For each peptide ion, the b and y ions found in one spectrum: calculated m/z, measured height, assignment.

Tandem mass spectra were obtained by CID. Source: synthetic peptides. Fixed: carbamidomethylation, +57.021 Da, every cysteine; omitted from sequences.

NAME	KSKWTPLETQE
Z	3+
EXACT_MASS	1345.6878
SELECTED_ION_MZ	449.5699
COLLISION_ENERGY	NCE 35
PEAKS
148.060  13 = y1, 316.182  4 = b5(2+), 377.167  3 = y3, 421.250  6 = b7(2+)
485.771  19 = b8(2+), 536.295  11 = b9(2+), 600.325  100 = b10(2+), 609.804  4 = y10(2+)
$$$$

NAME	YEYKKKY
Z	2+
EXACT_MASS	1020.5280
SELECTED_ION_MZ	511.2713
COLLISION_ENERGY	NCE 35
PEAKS
182.081  5 = y1, 292.639  10 = b4(2+), 293.113  24 = b2, 310.176  8 = y2
356.687  1 = b5(2+), 365.218  11 = y5(2+), 420.734  100 = b6(2+), 429.740  15 = y6(2+)
438.271  7 = y3, 456.177  4 = b3, 566.366  7 = y4, 584.271  3 = b4
712.366  13 = b5, 729.429  38 = y5, 840.461  8 = b6, 858.472  8 = y6
$$$$

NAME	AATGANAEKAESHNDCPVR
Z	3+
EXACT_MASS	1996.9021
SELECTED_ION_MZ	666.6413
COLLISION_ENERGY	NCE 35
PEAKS
244.129  1 = b3, 371.240  3 = y3, 372.188  2 = b5, 449.203  6 = y7(2+)
492.719  20 = y8(2+), 531.271  21 = y4, 551.262  1 = b12(2+), 557.268  3 = b7
592.759  7 = y10(2+), 619.792  100 = b13(2+), 646.298  13 = y5, 656.807  11 = y11(2+)
686.310  1 = b8, 721.328  6 = y12(2+), 734.327  15 = b15(2+), 756.847  11 = y13(2+)
760.341  13 = y6, 814.405  31 = b9, 849.387  12 = y15(2+), 877.897  32 = y16(2+)
885.442  1 = b10, 897.400  2 = y7, 912.402  5 = b18(2+), 928.421  33 = y17(2+)
963.940  2 = y18(2+), 984.432  2 = y8, 1014.485  8 = b11, 1101.517  2 = b12
1113.474  1 = y9, 1184.511  1 = y10
$$$$

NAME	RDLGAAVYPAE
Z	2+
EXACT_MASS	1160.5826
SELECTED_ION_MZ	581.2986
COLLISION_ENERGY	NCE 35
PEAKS
219.098  3 = y2, 316.150  50 = y3, 385.219  2 = b3, 423.727  2 = b8(2+)
472.253  8 = b9(2+), 479.214  16 = y4, 507.772  11 = b10(2+), 513.278  1 = b5
683.383  16 = b7, 720.356  3 = y7, 777.378  1 = y8, 846.447  100 = b8
1014.537  4 = b10
$$$$

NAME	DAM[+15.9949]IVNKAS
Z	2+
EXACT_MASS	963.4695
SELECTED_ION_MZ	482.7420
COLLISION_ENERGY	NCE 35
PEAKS
305.182  1 = y3, 334.107  8 = b3, 389.710  13 = y7(2+), 394.702  16 = b7(2+)
419.225  9 = y4, 425.229  1 = y8(2+), 430.221  100 = b8(2+), 447.191  8 = b4
518.293  13 = y5, 546.259  9 = b5, 631.377  8 = y6, 660.302  3 = b6
778.413  1 = y7, 788.397  8 = b7, 859.434  29 = b8
$$$$

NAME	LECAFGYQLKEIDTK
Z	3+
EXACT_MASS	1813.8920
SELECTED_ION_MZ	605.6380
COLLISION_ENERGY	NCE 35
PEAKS
243.134  9 = b2, 248.160  8 = y2, 403.165  5 = b3, 474.202  2 = b4
476.271  1 = y4, 487.779  1 = y8(2+), 569.311  3 = y9(2+), 597.822  10 = y10(2+)
621.270  2 = b5, 670.321  2 = b11(2+), 671.356  16 = y11(2+), 706.875  23 = y12(2+)
784.377  16 = b13(2+), 786.890  100 = y13(2+), 851.411  10 = y14(2+)
$$$$

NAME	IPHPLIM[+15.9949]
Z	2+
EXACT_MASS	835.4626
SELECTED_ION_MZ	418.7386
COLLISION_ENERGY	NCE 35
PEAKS
166.053  52 = y1, 211.144  8 = b2, 279.137  44 = y2, 313.670  3 = y5(2+)
336.216  2 = b6(2+), 348.203  29 = b3, 362.197  18 = y6(2+), 392.221  3 = y3
445.256  2 = b4, 489.274  27 = y4, 558.340  42 = b5, 626.333  9 = y5
671.424  100 = b6, 723.386  25 = y6
$$$$

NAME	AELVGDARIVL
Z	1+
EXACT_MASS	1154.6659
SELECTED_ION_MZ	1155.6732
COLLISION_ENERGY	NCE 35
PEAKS
500.355  2 = y4, 571.393  100 = y5, 656.325  1 = b7, 686.420  1 = y6
743.441  2 = y7, 812.426  15 = b8, 842.509  4 = y8, 925.510  7 = b9
955.594  48 = y9, 1024.579  17 = b10
$$$$

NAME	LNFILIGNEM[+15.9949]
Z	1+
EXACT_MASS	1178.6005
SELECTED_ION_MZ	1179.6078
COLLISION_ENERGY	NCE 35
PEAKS
375.203  10 = b3, 409.139  3 = y3, 466.160  14 = y4, 488.287  17 = b4
579.244  65 = y5, 601.371  47 = b5, 692.328  85 = y6, 714.455  80 = b6
771.476  18 = b7, 805.412  14 = y7, 885.519  25 = b8, 952.481  25 = y8
1014.562  100 = b9, 1066.524  2 = y9
$$$$

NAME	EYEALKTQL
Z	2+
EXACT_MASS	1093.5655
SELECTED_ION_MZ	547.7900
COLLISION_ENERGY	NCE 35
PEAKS
260.160  7 = y2, 293.113  10 = b2, 361.208  11 = y3, 401.737  5 = y7(2+)
422.156  5 = b3, 482.243  29 = b8(2+), 483.269  12 = y8(2+), 489.303  100 = y4
493.193  5 = b4, 602.387  22 = y5, 606.277  13 = b5, 673.424  17 = y6
734.372  2 = b6, 802.467  14 = y7, 835.420  10 = b7, 963.478  6 = b8
$$$$

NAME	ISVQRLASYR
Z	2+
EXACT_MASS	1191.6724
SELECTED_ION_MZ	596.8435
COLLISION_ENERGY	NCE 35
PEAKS
175.119  30 = y1, 201.123  9 = b2, 292.679  3 = b5(2+), 300.192  2 = b3
338.182  19 = y2, 349.221  3 = b6(2+), 383.222  19 = y6(2+), 384.740  4 = b7(2+)
425.214  51 = y3, 428.250  15 = b4, 447.251  8 = y7(2+), 496.251  84 = y4
496.785  26 = y8(2+), 509.788  12 = b9(2+), 540.301  25 = y9(2+), 584.352  54 = b5
609.336  83 = y5, 697.436  19 = b6, 765.437  14 = y6, 768.473  66 = b7
855.505  41 = b8, 893.495  13 = y7, 992.564  7 = y8, 1018.568  100 = b9
1079.596  1 = y9
$$$$

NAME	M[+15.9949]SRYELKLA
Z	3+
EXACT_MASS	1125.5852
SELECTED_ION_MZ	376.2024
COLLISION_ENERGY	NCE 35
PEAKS
222.663  12 = y4(2+), 287.184  25 = y5(2+), 331.234  50 = y3, 342.145  38 = b5(2+)
444.318  100 = y4, 446.766  38 = y7(2+), 490.282  88 = y8(2+), 519.276  12 = b8(2+)
$$$$

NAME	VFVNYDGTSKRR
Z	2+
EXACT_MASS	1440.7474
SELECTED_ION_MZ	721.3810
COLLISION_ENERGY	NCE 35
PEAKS
247.144  5 = b2, 331.220  2 = y2, 346.213  2 = b3, 352.712  12 = y6(2+)
459.315  1 = y3, 460.255  6 = b4, 546.347  3 = y4, 548.778  7 = y9(2+)
556.275  3 = b10(2+), 598.313  7 = y10(2+), 623.319  2 = b5, 634.325  3 = b11(2+)
647.395  1 = y5, 671.847  6 = y11(2+), 704.416  100 = y6, 738.346  13 = b6
819.443  1 = y7, 1267.643  7 = b11
$$$$

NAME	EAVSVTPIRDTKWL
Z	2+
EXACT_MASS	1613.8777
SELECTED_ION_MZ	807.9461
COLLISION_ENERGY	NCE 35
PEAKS
300.155  19 = b3, 318.181  15 = y2, 387.187  11 = b4, 446.276  7 = y3
466.272  2 = y7(2+), 477.274  1 = b9(2+), 486.256  8 = b5, 514.798  5 = y8(2+)
534.788  7 = b10(2+), 547.324  14 = y4, 565.322  8 = y9(2+), 587.304  27 = b6
614.856  10 = y10(2+), 649.359  10 = b12(2+), 658.372  16 = y11(2+), 662.351  3 = y5
684.356  2 = b7, 707.906  9 = y12(2+), 742.399  100 = b13(2+), 743.425  19 = y13(2+)
797.440  7 = b8, 818.452  6 = y6, 931.536  2 = y7, 953.541  4 = b9
1028.589  71 = y8, 1068.568  35 = b10, 1129.636  45 = y9, 1169.616  19 = b11
1228.705  9 = y10, 1297.711  59 = b12, 1315.737  18 = y11
$$$$